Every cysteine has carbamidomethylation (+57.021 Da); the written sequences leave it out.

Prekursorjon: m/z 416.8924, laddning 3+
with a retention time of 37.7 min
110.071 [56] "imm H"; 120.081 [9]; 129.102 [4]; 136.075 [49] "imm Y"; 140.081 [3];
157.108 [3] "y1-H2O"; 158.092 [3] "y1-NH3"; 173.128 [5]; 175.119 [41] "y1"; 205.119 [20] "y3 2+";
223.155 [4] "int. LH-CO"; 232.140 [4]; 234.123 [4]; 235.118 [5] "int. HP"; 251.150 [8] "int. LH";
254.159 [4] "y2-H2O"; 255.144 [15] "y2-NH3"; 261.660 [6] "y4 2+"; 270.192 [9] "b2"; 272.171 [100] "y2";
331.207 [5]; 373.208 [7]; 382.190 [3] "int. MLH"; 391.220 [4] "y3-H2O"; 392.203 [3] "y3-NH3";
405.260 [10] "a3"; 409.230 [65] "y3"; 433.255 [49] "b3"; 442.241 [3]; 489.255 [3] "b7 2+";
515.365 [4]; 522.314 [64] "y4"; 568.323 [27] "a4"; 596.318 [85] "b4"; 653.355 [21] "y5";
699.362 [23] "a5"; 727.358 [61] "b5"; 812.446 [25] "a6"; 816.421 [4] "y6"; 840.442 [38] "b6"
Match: RLYYMLHPR
Assignment confidence: confident
Mods: none
Error: -3.5 ppm
Matched intensity: 95%
Bond coverage: 7 of 8
Source protein: Zinc finger matrin-type protein 4 (ZMAT4, Q9H898)
Residues: 43-51
Measured neutral mass: 1247.655 Da
Order not fixed by the main ion series: R1-L2

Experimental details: This one is from Homo sapiens. Fragmentation by HCD.